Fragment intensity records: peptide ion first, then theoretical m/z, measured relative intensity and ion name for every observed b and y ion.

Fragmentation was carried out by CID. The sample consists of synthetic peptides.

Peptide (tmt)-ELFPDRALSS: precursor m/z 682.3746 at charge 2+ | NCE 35
324.669	10	y6++
359.213	440	b1+
377.203	20	y4+
446.730	50	y8++
472.297	410	b2+
494.277	430	b6++
503.272	30	y9++
529.795	120	b7++
533.304	999	y5+
586.337	250	b8++
619.365	849	b3+
629.853	659	b9++
648.331	30	y6+
716.418	30	b4+
745.384	480	y7+
831.445	919	b5+
892.452	380	y8+
987.546	30	b6+
1005.536	440	y9+
1058.583	20	b7+
1171.667	30	b8+

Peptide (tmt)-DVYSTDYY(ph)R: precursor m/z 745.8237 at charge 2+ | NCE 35
345.197	310	b1+
418.149	30	y2+
444.266	190	b2+
581.212	889	y3+
607.329	220	b3+
694.361	100	b4+
696.239	699	y4+
795.409	50	b5+
797.287	70	y5+
884.319	170	y6+
910.436	999	b6+
1047.382	210	y7+
1073.499	150	b7+
1146.450	200	y8+
1316.529	80	b8+

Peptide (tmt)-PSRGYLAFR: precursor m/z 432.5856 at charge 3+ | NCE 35
175.119	170	y1+
253.658	20	y4++
285.682	200	b3++
314.192	40	b4++
322.187	90	y2+
335.190	10	y5++
393.224	380	y3+
395.724	50	b5++
414.255	100	b2+
441.751	20	y7++
452.266	280	b6++
485.267	20	y8++
487.785	480	b7++
506.309	280	y4+
561.319	779	b8++
570.356	999	b3+
669.372	50	y5+
726.393	180	y6+
903.525	10	b6+
974.562	60	b7+

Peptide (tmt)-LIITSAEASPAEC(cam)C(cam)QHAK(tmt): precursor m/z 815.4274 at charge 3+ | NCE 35
292.690	53	y3++
343.254	228	b1+
376.276	666	y1+
436.734	53	y5++
447.313	438	y2+
456.338	298	b2+
516.749	228	y6++
569.422	298	b3+
581.271	175	y7++
584.372	421	y3+
616.789	88	y8++
665.316	999	y9++
670.470	228	b4+
708.832	228	y10++
712.430	140	y4+
744.350	350	y11++
757.502	280	b5+
808.872	18	y12++
828.539	175	b6+
844.390	158	y13++
872.461	193	y5+
887.906	88	y14++
938.430	193	y15++
957.582	421	b7+
994.972	123	y16++
999.485	245	b16++
1028.619	403	b8+
1032.492	175	y6+
1035.003	263	b17++
1051.514	210	y17++
1115.651	648	b9+
1161.534	105	y7+
1212.704	18	b10+
1232.571	70	y8+
1283.741	88	b11+
1329.624	386	y9+
1412.783	70	b12+
1416.656	53	y10+
1572.814	18	b13+
1860.903	35	b15+

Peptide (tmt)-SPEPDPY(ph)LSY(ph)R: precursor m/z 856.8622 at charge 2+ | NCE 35
317.202	80	b1+
414.255	20	b2+
418.149	20	y2+
505.181	40	y3+
543.298	200	b3+
585.717	10	y8++
618.265	50	y4+
698.765	10	y10++
755.377	979	b5+
861.294	40	y5+
958.347	999	y6+
1073.374	20	y7+
1095.460	20	b7+
1170.427	190	y8+
1208.544	30	b8+
1299.469	10	y9+
1396.522	120	y10+
1538.605	20	b10+

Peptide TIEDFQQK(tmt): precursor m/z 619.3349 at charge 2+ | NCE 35
215.139	117	b2+
344.182	117	b3+
376.276	999	y1+
390.234	32	y4++
447.748	32	y5++
459.209	170	b4+
504.334	967	y2+
512.269	755	y6++
568.811	42	y7++
606.277	266	b5+
632.393	627	y3+
734.336	319	b6+
779.461	255	y4+
862.394	372	b7+
894.488	468	y5+
1023.531	340	y6+

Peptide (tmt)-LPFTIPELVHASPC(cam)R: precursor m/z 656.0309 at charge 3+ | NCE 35
295.639	23	y5++
335.150	34	y2+
343.254	207	b1+
364.169	321	y6++
413.703	69	y7++
432.202	299	y3+
440.307	126	b2+
470.245	115	y8++
519.234	482	y4+
534.766	34	y9++
583.293	999	y10++
587.375	115	b3+
590.271	700	y5+
688.423	574	b4+
690.359	69	y12++
724.429	413	b11++
727.330	804	y6+
763.893	34	y13++
767.945	195	b12++
801.507	919	b5+
812.419	321	y14++
816.472	23	b13++
826.399	276	y7+
896.487	126	b14++
939.483	69	y8+
1027.603	184	b7+
1068.526	57	y9+
1140.687	103	b8+
1165.578	299	y10+
1239.755	184	b9+

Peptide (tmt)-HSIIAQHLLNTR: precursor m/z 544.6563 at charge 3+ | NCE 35
175.119	83	y1+
276.167	42	y2+
284.176	83	b3++
340.718	291	b4++
367.229	250	b1+
376.237	562	b5++
377.222	562	y6++
390.210	208	y3+
440.266	312	b6++
441.251	62	y7++
454.261	146	b2+
476.770	208	y8++
503.294	999	y4+
508.796	978	b7++
533.312	437	y9++
565.338	479	b8++
567.345	437	b3+
589.854	83	y10++
616.378	853	y5+
621.880	250	b9++
633.370	125	y11++
678.901	125	b10++
680.429	395	b4+
729.425	270	b11++
751.466	333	b5+
753.437	624	y6+
879.525	583	b6+
881.495	208	y7+
952.532	125	y8+

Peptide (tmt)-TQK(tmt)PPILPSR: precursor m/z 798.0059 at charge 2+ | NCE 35
331.218	40	b1+
359.204	100	y3+
459.276	40	b2+
472.288	90	y4+
505.824	999	b5++
562.366	400	b6++
568.871	30	y8++
618.908	350	b7++
632.901	90	y9++
667.434	10	b8++
682.425	50	y6+
710.950	90	b9++
779.477	729	y7+
816.534	410	b3+
913.587	50	b4+
1010.640	40	b5+
1123.724	90	b6+
1136.735	90	y8+
1236.808	340	b7+
1264.794	60	y9+
1420.893	140	b9+

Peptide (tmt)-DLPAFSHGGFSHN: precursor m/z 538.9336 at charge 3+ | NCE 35
179.079	34	y3++
270.120	52	y2+
345.197	310	b1+
357.152	69	y3+
378.165	241	y7++
421.681	155	y8++
458.281	241	b2+
495.215	999	y9++
499.269	224	b7++
504.220	155	y4+
527.780	482	b8++
530.733	517	y10++
555.334	138	b3+
556.290	155	b9++
561.242	207	y5+
579.260	86	y11++
618.263	844	y6+
626.371	517	b4+
629.825	431	b10++
635.802	190	y12++
673.341	896	b11++
741.870	362	b12++
755.322	138	y7+
773.440	344	b5+
842.354	258	y8+
860.472	448	b6+

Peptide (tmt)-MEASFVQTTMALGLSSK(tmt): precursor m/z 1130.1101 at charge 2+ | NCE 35
361.211	121	b1+
376.276	212	y1+
463.308	303	y2+
490.253	333	b2+
550.340	394	y3+
561.290	272	b3+
648.322	454	b4+
663.424	242	y4+
683.384	61	y11++
720.445	969	y5+
732.918	61	y12++
795.391	696	b5+
833.529	696	y6+
894.459	999	b6+
904.567	696	y7+
1022.518	848	b7+
1035.607	424	y8+
1136.655	91	y9+
1224.613	212	b9+
1237.702	726	y10+
1355.654	242	b10+
1365.761	757	y11+
1426.691	696	b11+
1464.829	454	y12+
1539.775	484	b12+
1596.796	212	b13+
1611.898	212	y13+
1698.930	303	y14+
1709.880	91	b14+
1769.967	212	y15+
1796.912	91	b15+
1883.944	30	b16+
1899.010	61	y16+

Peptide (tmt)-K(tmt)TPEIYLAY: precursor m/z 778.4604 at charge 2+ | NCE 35
457.789	100	b4++
514.331	150	b5++
587.428	20	b1+
595.863	569	b6++
652.405	639	b7++
688.476	999	b2+
914.571	20	b4+
1027.655	40	b5+
1190.719	30	b6+